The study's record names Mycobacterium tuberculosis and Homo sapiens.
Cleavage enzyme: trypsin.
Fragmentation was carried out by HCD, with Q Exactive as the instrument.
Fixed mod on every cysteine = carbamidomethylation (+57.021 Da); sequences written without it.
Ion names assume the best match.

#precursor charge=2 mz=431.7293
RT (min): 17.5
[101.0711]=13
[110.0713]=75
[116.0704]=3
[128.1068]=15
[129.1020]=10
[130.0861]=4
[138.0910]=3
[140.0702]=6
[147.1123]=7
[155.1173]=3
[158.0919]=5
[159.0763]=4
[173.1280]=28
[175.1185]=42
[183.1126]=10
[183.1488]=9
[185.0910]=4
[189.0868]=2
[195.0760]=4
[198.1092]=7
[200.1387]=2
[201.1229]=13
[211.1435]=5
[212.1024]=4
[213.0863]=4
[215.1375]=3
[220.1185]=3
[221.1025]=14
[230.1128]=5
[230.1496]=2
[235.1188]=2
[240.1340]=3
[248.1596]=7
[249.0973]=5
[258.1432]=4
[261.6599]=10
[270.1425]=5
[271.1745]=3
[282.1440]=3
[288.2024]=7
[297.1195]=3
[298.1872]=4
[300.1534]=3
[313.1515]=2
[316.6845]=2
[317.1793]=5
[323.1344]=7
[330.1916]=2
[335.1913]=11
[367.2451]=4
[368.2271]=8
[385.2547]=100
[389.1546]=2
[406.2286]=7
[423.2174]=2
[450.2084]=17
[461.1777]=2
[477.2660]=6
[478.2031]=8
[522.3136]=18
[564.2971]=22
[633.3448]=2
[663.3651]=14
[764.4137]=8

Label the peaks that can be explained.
{"y1": 175.1185, "y2": 288.2024, "y3": 385.2547, "y4": 522.3136, "y4(2+)": 261.6599, "b5": 478.2031, "y1-17": 158.0919, "y2-17": 271.1745, "y3-18": 367.2451, "y3-17": 368.2271, "b4-18": 323.1344, "a5": 450.2084, "precursor-17(2+)": 423.2174, "int(PL-28)": 183.1488, "int(PD-28)": 185.0910, "int(PL)": 211.1435, "int(PD)": 213.0863, "int(HP)": 235.1188, "immonium H": 110.0713}

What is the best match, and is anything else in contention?
APDGHPLR (prob. 0.95)

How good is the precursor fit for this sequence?
The calculated value is m/z 431.7301, and the resulting error is -1.9 ppm.

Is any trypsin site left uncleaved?
None.